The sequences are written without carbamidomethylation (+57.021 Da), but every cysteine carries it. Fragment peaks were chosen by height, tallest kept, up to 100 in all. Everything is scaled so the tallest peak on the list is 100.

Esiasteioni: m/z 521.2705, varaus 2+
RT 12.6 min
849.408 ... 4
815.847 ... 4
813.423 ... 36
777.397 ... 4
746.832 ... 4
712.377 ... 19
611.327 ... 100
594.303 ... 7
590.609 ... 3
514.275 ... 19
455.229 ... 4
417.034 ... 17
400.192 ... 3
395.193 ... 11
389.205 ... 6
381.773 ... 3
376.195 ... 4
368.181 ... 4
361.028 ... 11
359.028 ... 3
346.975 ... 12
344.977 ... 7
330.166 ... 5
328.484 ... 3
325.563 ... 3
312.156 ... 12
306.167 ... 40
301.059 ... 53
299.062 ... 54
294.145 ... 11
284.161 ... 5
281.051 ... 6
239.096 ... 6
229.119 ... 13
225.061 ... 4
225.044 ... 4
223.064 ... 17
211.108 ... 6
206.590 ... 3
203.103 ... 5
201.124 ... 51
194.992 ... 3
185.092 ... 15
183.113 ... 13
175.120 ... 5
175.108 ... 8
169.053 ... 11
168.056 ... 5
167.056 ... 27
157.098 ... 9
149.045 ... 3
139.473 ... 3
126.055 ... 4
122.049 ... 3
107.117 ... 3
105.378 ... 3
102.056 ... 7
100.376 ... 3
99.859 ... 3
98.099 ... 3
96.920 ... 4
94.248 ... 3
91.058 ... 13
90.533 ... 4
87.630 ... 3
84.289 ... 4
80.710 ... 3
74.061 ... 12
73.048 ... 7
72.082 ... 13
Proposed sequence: EVTTPPNQR, confident, 99%
Theoretical neutral mass: 1040.5251 Da | Mass error: +1.3 ppm | Share of listed intensity explained: 48% | Cleavages seen: 5 of 8 | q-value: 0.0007 | Protein: Collagen alpha-1(XII) chain (COL12A1, Q99715) | Position in protein: 767-775 | Residues whose order the peaks leave open: E1-V2, P6-Q8
Peak identities: 175.12 y1; 514.28 y4; 611.33 y5; 306.17 y5^2; 712.38 y6; 813.42 y7; 229.12 b2; 330.17 b3; 400.19 y3-17; 594.30 y5-17; 211.11 b2-18; 312.16 b3-18; 849.41 b8-18; 102.06 a1; 201.12 a2; 175.11 internal-TT-28; 185.09 internal-TT-18; 203.10 internal-TT; 72.08 V immonium; 74.06 T immonium

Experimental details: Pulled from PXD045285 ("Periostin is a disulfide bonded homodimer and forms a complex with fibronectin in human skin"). Sample from Homo sapiens. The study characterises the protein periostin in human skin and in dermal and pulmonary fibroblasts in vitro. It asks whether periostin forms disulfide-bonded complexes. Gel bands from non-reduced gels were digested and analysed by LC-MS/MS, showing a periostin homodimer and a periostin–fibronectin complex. Conditions of this sample: material: pulmonary fibroblasts; fraction: gel band 1; extract: silver-stained gel band, in-gel tryptic digest. The proteins had been digested by trypsin. Data were collected with HCD fragmentation on Orbitrap Eclipse.